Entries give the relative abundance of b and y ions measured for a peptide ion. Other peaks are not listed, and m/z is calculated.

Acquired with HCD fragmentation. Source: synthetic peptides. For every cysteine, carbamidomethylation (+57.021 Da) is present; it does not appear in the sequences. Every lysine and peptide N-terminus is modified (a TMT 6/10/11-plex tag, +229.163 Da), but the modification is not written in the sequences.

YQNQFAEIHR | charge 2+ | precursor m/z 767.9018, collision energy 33
- 175.119(1.00) y1
- 312.178(0.19) y2
- 393.234(0.30) b1
- 425.262(0.32) y3
- 521.292(0.34) b2
- 625.342(0.13) y5
- 635.335(0.22) b3
- 763.394(0.22) b4
- 772.410(0.23) y6
- 910.462(0.15) b5
- 981.499(0.19) b6
- 1014.512(0.23) y8
- 1110.542(0.54) b7
- 1142.570(0.35) y9
- 1223.626(0.36) b8
- 1360.685(0.12) b9

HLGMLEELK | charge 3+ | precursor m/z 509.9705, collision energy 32
- 240.660(0.04) b2^2
- 245.184(0.07) y2^2
- 269.171(0.55) b3^2
- 334.691(0.49) b4^2
- 367.229(0.19) b1
- 376.276(1.00) y1
- 391.233(0.26) b5^2
- 455.755(0.43) b6^2
- 480.313(0.11) b2
- 489.360(0.72) y2
- 520.276(0.25) b7^2
- 537.335(0.57) b3
- 618.402(0.68) y3
- 668.375(0.92) b4
- 747.445(0.51) y4
- 781.459(0.20) b5
- 860.529(0.09) y5
- 910.502(0.10) b6
- 1039.544(0.06) b7

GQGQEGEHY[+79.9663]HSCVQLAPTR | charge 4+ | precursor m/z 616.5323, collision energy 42
- 175.119(0.65) y1
- 187.113(0.18) y3^2
- 276.167(0.16) y2
- 287.192(0.08) b1
- 373.219(0.78) y3
- 415.250(0.30) b2
- 444.257(0.90) y4
- 472.272(0.48) b3
- 478.200(0.25) b10^3
- 507.210(0.13) b11^3
- 526.752(0.23) b8^2
- 557.341(1.00) y5
- 600.330(0.40) b4
- 648.266(0.28) b9^2
- 685.399(0.52) y6
- 716.796(0.27) b10^2
- 729.373(0.15) b5
- 760.312(0.11) b11^2
- 784.468(0.17) y7
- 840.327(0.08) b12^2
- 915.437(0.33) b7
- 1031.530(0.09) y9
- 1295.526(0.09) b9

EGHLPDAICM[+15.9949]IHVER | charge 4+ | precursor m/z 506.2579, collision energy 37
- 175.119(0.12) y1
- 270.648(0.05) y4^2
- 277.150(0.39) b3^2
- 304.162(0.10) y2
- 327.190(0.01) y5^2
- 333.692(0.04) b4^2
- 359.213(0.07) b1
- 400.708(0.02) y6^2
- 403.230(0.17) y3
- 416.234(0.34) b2
- 439.732(0.06) b6^2
- 452.885(0.06) y11^3
- 475.251(0.10) b7^2
- 480.723(0.08) y7^2
- 531.793(0.04) b8^2
- 537.265(0.04) y8^2
- 540.289(0.30) y4
- 553.293(1.00) b3
- 572.784(0.04) y9^2
- 611.808(0.01) b9^2
- 630.297(0.05) y10^2
- 653.373(0.13) y5
- 666.377(0.16) b4
- 678.824(0.04) y11^2
- 800.408(0.05) y6
- 960.439(0.12) y7
- 1073.523(0.02) y8
- 1144.560(0.02) y9
- 1259.587(0.02) y10

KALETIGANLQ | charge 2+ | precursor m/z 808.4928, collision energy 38
- 147.076(0.22) y1
- 260.160(0.06) y2
- 501.323(0.68) b5^2
- 557.865(0.34) b6^2
- 586.376(1.00) b7^2
- 587.428(0.11) b1
- 621.895(0.73) b8^2
- 658.465(0.08) b2
- 678.916(0.83) b9^2
- 735.458(0.10) b10^2
- 771.549(0.08) b3
- 900.592(0.18) b4
- 1001.640(0.15) b5
- 1114.724(0.06) b6
- 1171.745(0.09) b7
- 1242.782(0.05) b8
- 1356.825(0.06) b9

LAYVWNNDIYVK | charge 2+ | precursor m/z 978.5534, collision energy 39
- 343.254(0.71) b1
- 376.276(0.80) y1
- 414.291(1.00) b2
- 475.344(0.35) y2
- 577.355(0.93) b3
- 638.407(0.36) y3
- 676.423(0.55) b4
- 751.492(0.22) y4
- 862.502(0.09) b5
- 866.518(0.05) y5
- 976.545(0.06) b6
- 980.561(0.06) y6
- 1090.588(0.02) b7
- 1094.604(0.07) y7
- 1205.615(0.15) b8
- 1280.684(0.08) y8
- 1318.699(0.04) b9
- 1379.752(0.03) y9
- 1481.763(0.02) b10
- 1542.815(0.01) y10
- 1613.853(0.01) y11

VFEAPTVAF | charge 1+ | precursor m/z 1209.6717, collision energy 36
- 237.123(0.01) y2
- 329.239(0.42) b1
- 476.307(0.32) b2
- 534.292(0.02) y5
- 605.350(1.00) b3
- 676.387(0.38) b4
- 773.440(0.06) b5
- 874.487(0.12) b6
- 973.556(0.03) b7
- 1044.593(0.02) b8

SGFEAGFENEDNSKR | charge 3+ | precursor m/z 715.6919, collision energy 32
- 175.119(0.18) y1
- 266.692(0.03) y2^2
- 310.208(0.04) y3^2
- 317.202(0.11) b1
- 367.230(1.00) y4^2
- 374.224(0.06) b2
- 424.743(0.28) y5^2
- 489.264(0.02) y6^2
- 521.292(0.09) b3
- 546.286(0.31) y7^2
- 610.807(0.03) y8^2
- 619.409(0.02) y3
- 650.335(0.28) b4
- 684.341(0.03) y9^2
- 712.852(0.08) y10^2
- 721.372(0.13) b5
- 733.452(0.07) y4
- 748.371(0.25) y11^2
- 778.393(0.28) b6
- 812.892(0.06) y12^2
- 848.479(0.04) y5
- 886.426(0.04) y13^2
- 914.937(0.14) y14^2
- 925.462(0.12) b7
- 985.978(0.23) b14^2
- 1054.504(0.14) b8
- 1091.564(0.05) y7
- 1168.547(0.03) b9
- 1220.607(0.02) y8
- 1297.590(0.05) b10
- 1367.675(0.01) y9
- 1412.617(0.18) b11
- 1424.697(0.02) y10
- 1495.734(0.01) y11